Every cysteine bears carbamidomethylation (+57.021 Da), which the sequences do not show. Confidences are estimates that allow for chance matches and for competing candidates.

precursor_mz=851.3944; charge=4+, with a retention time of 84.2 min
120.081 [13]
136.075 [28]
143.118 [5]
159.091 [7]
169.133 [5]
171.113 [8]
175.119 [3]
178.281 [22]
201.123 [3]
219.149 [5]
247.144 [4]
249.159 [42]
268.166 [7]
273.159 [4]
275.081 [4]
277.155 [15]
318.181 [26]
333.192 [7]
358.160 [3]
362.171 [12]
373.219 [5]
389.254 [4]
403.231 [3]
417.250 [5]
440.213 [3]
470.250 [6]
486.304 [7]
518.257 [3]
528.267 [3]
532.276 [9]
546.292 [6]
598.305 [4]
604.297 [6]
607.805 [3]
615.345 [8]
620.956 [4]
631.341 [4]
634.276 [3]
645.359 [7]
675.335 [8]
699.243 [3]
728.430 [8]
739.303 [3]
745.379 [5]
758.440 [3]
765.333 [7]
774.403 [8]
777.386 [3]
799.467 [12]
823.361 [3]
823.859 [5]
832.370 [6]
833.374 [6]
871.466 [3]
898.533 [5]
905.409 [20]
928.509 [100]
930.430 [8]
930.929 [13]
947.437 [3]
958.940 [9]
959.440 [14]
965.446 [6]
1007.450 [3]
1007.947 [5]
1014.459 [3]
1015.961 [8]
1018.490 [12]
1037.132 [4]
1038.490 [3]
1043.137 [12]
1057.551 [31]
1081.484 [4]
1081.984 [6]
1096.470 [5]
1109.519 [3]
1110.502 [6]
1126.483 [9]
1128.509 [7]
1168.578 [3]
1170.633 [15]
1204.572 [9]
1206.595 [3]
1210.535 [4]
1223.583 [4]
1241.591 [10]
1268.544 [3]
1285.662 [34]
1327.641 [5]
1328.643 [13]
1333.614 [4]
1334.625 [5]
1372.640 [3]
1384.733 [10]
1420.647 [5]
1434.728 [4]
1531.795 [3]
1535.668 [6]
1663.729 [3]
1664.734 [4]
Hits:
  YISPQHWESLMNGPVQDSEWICFQHWK 99%
Explained intensity: 37%
Bonds covered: 17 of 26
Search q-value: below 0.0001
From protein: NFX1-type zinc finger-containing protein 1 (ZNFX1, Q9P2E3)
Location: 752-778
Organism: Homo sapiens
Order not shown by the fragments: Y1-I2, S3-S9, P14-V15, W26-K27
Annotation:
- imm F, 120.081
- imm Y, 136.075
- imm W, 159.091
- a_2, 249.159
- b_2, 277.155
- y_2, 333.192
- internal PVQD, 440.213
- y_3, 470.250
- y_4, 598.305
- y_5, 745.379
- internal PQHWES, 765.333
- y_12-H2O++, 823.361
- y_12-NH3++, 823.859
- y_12++, 832.370
- y_6, 905.409
- y_14++, 930.430
- y_14++ M+1, 930.929
- y_15++, 958.940
- y_15++ M+1, 959.440
- y_16-NH3++, 1007.450
- y_16-NH3++ M+1, 1007.947
- y_16++, 1015.961
- y_7, 1018.490
- y_17++, 1081.484
- y_17++ M+1, 1081.984
- b_9-H2O, 1110.502
- b_9, 1128.509
- y_8, 1204.572
- b_10-H2O, 1223.583
- b_10, 1241.591
- y_9, 1333.614
- y_9 M+1, 1334.625
- b_11, 1372.640
- y_10, 1420.647
- y_11, 1535.668
- y_12, 1663.729
- y_12 M+1, 1664.734

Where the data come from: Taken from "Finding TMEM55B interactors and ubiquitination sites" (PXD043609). The sample originates from Homo sapiens. The sample: strain: U2OS; material: cells; genotype: overexpression of TMEM55B-GFP; extract: GFP immunoprecipitation, gel bands. Cleavage enzyme: trypsin. Note that the data were acquired on Orbitrap Fusion Lumos with HCD fragmentation.